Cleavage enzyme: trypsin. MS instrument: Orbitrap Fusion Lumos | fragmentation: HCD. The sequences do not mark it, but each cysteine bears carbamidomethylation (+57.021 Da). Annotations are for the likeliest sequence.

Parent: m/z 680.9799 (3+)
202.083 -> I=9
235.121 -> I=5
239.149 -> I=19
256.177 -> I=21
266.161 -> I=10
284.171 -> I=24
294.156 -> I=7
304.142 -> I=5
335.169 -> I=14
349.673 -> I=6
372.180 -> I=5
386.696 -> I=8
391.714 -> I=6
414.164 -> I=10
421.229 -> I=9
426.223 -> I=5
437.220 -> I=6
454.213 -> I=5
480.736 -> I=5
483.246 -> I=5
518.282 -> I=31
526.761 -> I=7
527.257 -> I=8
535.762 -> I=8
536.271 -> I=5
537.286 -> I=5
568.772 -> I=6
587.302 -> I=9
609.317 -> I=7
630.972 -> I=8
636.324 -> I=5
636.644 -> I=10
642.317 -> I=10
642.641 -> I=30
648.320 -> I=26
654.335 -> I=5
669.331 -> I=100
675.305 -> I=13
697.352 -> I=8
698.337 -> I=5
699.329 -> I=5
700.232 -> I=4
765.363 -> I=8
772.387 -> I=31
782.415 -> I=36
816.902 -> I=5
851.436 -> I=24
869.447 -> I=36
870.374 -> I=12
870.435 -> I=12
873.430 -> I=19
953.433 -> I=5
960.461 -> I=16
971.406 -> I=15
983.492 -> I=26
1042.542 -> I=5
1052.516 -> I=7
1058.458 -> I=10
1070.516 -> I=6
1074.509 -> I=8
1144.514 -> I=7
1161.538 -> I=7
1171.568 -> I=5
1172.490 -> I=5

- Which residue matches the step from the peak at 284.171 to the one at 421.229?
  The spacing of 137.058 matches histidine (H), whose residue mass is 137.059.

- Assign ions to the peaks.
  {"284.171": "y2 +HK", "421.229": "y3 +H", "518.282": "y4 +P", "971.406": "y8", "1172.490": "y10 +NS", "256.177": "b2 +VR", "669.331": "b6", "335.169": "b6++", "782.415": "b7 +L", "391.714": "b7++", "869.447": "b8 +S", "983.492": "b9 +N", "1070.516": "b10 +S", "535.762": "b10++", "1171.568": "b11 +T", "266.161": "y2-H2O", "587.302": "y5-H3PO4", "294.156": "y5-H3PO4++", "772.387": "y7-H3PO4", "386.696": "y7-H3PO4++", "873.430": "y8-H3PO4", "437.220": "y8-H3PO4++", "960.461": "y9-H3PO4", "480.736": "y9-H3PO4++", "1074.509": "y10-H3PO4", "1161.538": "y11-H3PO4", "239.149": "b2-NH3", "851.436": "b8-H2O", "426.223": "b8-H2O++", "483.246": "b9-H2O++", "1052.516": "b10-H2O", "526.761": "b10-H2O++", "527.257": "b10-NH3++", "648.320": "prec-H3PO4+++", "675.305": "prec-NH3+++", "202.083": "internal-NS", "235.121": "internal-PH", "372.180": "internal-PHH", "414.164": "internal-PNSD"}

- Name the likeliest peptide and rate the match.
  VRPNSDLSNSTGQS[Phospho]PHHK
Assignment confidence: 99%

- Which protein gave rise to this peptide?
  MAP/microtubule affinity-regulating kinase 3 (Mark3, Q03141), residues 387 to 404.

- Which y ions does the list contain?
  y2, y3, y4, y8 and y10.

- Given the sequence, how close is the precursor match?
  Theoretical m/z 680.9798; mass error +0.2 ppm.